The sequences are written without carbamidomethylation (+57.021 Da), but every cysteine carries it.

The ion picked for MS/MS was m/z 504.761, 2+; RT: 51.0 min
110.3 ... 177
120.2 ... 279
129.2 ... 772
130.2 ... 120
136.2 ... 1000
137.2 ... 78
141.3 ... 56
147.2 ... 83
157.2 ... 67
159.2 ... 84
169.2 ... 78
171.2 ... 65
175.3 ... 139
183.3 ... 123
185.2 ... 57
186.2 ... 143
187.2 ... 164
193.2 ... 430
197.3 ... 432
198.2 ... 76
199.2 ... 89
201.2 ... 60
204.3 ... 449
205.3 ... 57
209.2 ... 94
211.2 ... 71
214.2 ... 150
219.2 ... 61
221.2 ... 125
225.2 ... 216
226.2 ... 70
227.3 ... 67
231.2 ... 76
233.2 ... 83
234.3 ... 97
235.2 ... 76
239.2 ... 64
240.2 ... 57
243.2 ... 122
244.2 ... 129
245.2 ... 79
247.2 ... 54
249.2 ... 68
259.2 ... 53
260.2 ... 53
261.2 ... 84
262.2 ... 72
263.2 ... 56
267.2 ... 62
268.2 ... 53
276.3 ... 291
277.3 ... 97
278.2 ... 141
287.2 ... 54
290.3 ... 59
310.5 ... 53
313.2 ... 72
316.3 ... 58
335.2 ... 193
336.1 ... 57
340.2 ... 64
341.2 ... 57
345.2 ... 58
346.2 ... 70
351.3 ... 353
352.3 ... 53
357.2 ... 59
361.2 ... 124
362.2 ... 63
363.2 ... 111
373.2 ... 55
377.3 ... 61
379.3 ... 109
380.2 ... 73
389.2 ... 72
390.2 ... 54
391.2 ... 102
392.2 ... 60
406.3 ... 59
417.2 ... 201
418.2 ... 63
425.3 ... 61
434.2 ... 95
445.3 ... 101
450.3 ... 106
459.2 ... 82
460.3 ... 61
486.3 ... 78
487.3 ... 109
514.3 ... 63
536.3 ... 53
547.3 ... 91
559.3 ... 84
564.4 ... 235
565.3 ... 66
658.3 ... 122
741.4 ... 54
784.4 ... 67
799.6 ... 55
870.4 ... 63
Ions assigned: 204.3 = y2 | 351.3 = y3 | 450.3 = y4 | 564.4 = y5 | 784.4 = y7 | 225.2 = b2 | 445.3 = b4 | 559.3 = b5 | 658.3 = b6 | 186.2 = y2-H2O | 187.2 = y2-NH3 | 547.3 = y5-NH3 | 197.3 = a2 | 120.2 = Imm-F | 136.2 = Imm-Y | 352.3 = y3 M+1 | 565.3 = y5 M+1
Peptide matches:
#1 [-17.0265]-QLGYNVFKG, near certain, 99%
Modifications: cyclisation to pyroglutamate on the N-terminus; Formula: C48H69N11O13; Intensity explained: 33%; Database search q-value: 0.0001; Protein: Glutaminase 1 (glsA1, Q8XD23); Organism: Escherichia coli; Precursor neutral mass: 1007.507 Da; Order taken from the database: Q1-L2, G3-Y4, K8-G9

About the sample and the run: The sample was sourced from Escherichia coli. Proteins were cut into peptides with trypsin. Setup: Orbitrap Fusion Lumos, HCD. Fragment m/z values are accurate only to about 0.5.